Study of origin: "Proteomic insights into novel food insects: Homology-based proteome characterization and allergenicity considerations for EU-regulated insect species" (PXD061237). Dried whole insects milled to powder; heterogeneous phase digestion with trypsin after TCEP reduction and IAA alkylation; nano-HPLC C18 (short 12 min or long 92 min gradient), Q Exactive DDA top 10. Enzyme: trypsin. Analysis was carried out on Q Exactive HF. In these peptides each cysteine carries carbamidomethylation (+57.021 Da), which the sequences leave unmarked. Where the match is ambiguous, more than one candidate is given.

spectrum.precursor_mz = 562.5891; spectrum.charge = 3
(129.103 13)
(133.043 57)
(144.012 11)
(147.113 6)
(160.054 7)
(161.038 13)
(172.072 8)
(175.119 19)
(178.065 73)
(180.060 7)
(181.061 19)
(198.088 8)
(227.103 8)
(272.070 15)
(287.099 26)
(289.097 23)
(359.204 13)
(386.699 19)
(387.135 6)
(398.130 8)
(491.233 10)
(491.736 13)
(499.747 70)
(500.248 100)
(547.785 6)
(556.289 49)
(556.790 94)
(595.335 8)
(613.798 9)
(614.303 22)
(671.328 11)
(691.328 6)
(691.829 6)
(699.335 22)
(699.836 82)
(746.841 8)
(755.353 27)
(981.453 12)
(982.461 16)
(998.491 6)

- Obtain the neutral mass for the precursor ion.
  The value is 1684.745 Da, the product of (m/z − 1.00728) and 3.

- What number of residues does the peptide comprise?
  14 residues long.

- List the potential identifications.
  CQGNDLPECPRPSR (confidence 0.99)

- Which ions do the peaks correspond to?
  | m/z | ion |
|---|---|
| 499.747 | y(8)++ |
| 133.043 | a(1)+ |
| 556.289 | y(9)++ |
| 287.099 | int(GND) |
| 289.097 | b(2)+ |
| 699.335 | y(12)++ |
| 175.119 | y(1)+ |
| 386.699 | y(6)++ |
| 272.070 | b(2)-NH3+ |
| 359.204 | y(3)+ |
| 981.453 | y(8)-NH3+ |
| 491.233 | y(8)-NH3++ |
| 613.798 | y(10)++ |
| 595.335 | y(5)-NH3+ |
| 998.491 | y(8)+ |
| 387.135 | int(PEC) |

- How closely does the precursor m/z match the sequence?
  The expected m/z is 562.5876, making the error +2.7 ppm.

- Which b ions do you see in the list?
  b2.